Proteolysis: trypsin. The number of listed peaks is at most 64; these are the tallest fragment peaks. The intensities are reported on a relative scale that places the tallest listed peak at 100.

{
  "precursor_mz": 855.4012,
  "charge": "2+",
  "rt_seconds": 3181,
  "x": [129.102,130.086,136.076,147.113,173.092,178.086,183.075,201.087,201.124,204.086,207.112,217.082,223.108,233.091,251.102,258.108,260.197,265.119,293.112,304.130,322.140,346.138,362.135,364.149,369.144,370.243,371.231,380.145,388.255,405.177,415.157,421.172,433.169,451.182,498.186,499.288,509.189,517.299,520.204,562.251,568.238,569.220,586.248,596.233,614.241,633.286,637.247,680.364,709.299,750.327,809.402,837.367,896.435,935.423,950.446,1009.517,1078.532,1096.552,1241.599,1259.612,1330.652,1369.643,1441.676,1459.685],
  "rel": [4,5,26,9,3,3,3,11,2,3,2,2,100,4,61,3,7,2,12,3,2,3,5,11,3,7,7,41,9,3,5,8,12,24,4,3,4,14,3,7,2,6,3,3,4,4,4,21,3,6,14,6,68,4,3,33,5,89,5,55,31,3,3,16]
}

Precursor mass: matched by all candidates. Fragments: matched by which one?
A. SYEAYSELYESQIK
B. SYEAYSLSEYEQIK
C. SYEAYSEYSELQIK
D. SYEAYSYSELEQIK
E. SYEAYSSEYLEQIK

B fits best.

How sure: almost certain
What each peak is:
ion	m/z
y1	147.11
y2	260.20
y3	388.26
y4	517.30
y5	680.36
y6	809.40
y7	896.44
y8	1009.52
y9	1096.55
y10	1259.61
y11	1330.65
y12	1459.69
b2	251.10
b3	380.15
b4	451.18
b5	614.24
y1-H2O	129.10
y1-NH3	130.09
y3-H2O	370.24
y3-NH3	371.23
y4-H2O	499.29
y9-H2O	1078.53
y10-H2O	1241.60
y12-H2O	1441.68
b2-H2O	233.09
b3-H2O	362.14
b4-H2O	433.17
b5-H2O	596.23
a2	223.11
a5	586.25
int(EA-CO)	173.09
int(EA-H2O)	183.08
int(EA)	201.09
int(SL)	201.12
int(SE)	217.08
int(EQ)	258.11
int(YE-CO)	265.12
int(YE)	293.11
int(AYS-H2O)	304.13
int(AYS)	322.14
int(YEA-H2O)	346.14
int(YEA)	364.15
int(YEQ)	421.17
int(SEYE)	509.19
Y immonium	136.08